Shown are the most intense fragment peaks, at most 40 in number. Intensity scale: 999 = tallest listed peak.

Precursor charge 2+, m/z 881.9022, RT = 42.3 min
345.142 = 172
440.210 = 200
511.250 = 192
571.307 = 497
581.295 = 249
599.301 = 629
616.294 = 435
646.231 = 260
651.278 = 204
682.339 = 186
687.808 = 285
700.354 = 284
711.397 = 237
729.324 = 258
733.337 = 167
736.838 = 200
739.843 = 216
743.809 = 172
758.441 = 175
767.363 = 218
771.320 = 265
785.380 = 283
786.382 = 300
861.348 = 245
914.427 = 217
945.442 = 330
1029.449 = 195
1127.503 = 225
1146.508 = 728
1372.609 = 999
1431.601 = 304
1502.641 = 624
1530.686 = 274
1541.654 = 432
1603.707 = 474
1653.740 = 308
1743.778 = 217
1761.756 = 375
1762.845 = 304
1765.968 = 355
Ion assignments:
- 571.307: b6
- 700.354: b7
- 945.442: b9
- 1146.508: b11
- 1372.609: b13
- 440.210: b5-H2O
- 682.339: b7-H2O
Putative peptide: ATIDGLENMNSPEMVAA
Reliability: fair
Other contenders: none found

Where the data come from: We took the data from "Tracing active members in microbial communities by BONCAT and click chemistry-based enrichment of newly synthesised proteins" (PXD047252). Organisms in this study: Saccharomyces cerevisiae and Escherichia coli str. K-12 substr. W3110. Experimental condition: extract: newly synthesised protein eluate (amino acid-blocked streptavidin beads). Cleaved with trypsin. Measured on Bruker Daltonics timsTOF series.